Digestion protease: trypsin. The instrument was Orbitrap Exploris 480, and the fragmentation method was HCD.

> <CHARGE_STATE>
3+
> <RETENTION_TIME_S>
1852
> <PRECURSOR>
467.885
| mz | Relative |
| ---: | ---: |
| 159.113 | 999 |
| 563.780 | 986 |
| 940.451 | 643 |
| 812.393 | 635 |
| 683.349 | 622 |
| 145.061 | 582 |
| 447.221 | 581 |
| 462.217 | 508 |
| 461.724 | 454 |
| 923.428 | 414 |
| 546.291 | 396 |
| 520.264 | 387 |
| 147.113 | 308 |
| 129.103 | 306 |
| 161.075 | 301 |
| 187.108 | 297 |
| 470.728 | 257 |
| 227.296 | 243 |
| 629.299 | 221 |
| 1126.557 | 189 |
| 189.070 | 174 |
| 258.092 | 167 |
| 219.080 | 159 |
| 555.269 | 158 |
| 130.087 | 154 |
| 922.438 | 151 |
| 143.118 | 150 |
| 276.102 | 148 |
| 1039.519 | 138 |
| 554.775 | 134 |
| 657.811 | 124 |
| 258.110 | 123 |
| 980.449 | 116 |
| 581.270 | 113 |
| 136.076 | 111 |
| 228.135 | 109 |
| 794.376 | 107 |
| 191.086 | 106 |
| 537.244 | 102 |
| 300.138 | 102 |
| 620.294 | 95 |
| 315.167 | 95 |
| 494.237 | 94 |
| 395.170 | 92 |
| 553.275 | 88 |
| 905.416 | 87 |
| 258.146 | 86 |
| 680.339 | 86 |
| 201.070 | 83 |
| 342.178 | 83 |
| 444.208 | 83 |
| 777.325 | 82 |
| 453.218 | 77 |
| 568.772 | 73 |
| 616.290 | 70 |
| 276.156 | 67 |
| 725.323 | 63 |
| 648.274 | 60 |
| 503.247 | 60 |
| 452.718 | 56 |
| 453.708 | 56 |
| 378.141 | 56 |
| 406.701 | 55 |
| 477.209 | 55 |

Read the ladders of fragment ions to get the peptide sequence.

For precursor m/z 467.885 and charge 3+: neutral mass 1400.633 Da.

y-ion ladder, read starting at the C-terminus, from H2O plus a proton (19.018):
y1 147.113: +128.095 = K
y2 276.156: +129.043 = E
y4 447.221: +171.065 = a mass that would fit G + N
y5 546.291: +99.070 = V
y6 683.349: +137.058 = H
y7 812.393: +129.044 = E
y8 940.451: +128.058 = Q
y9 1039.519: +99.068 = V
y10 1126.557: +87.038 = S
Mass difference, last y ion to MH+: 275.08 = a mass that would fit M(+15.99) + Q

b series, N-terminal residue first, counted from a proton (1.007):
b2 145.061: +144.054 = a mass that would fit G + S
b3 276.102: +131.041 = M

From these steps alone: <gap 144.054>MSVQEHV<gap 171.065>EK.

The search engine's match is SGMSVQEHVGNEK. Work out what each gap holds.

144.054 Da is SG, whose residues add up to 144.053.
171.065 Da is GN, whose residues add up to 171.064.
The peptide's calculated mass is 1400.635 Da.

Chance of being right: 99%
Fragment assignments:
129.103 → y1-H2O
130.087 → y1-NH3
145.061 → b2
147.113 → y1
159.113 → int. SV-CO
161.075 → int. GM-CO
187.108 → int. SV
189.070 → int. GM
191.086 → int. MS-CO
201.070 → int. MS-H2O
219.080 → int. MS
228.135 → int. VQ
258.092 → b3-H2O
258.110 → int. QE
258.146 → y2-H2O
276.102 → b3
276.156 → y2
315.167 → int. SVQ
342.178 → y6²⁺
395.170 → int. QEH
406.701 → y7²⁺
444.208 → int. SVQE
447.221 → y4
461.724 → y8-H2O²⁺
470.728 → y8²⁺
494.237 → int. VQEH
520.264 → y9²⁺
546.291 → y5
554.775 → y10-H2O²⁺
555.269 → y10-NH3²⁺
563.780 → y10²⁺
620.294 → y11-H2O²⁺
629.299 → y11²⁺
657.811 → y12²⁺
683.349 → y6
794.376 → y7-H2O
812.393 → y7
922.438 → y8-H2O
923.428 → y8-NH3
940.451 → y8
1039.519 → y9
1126.557 → y10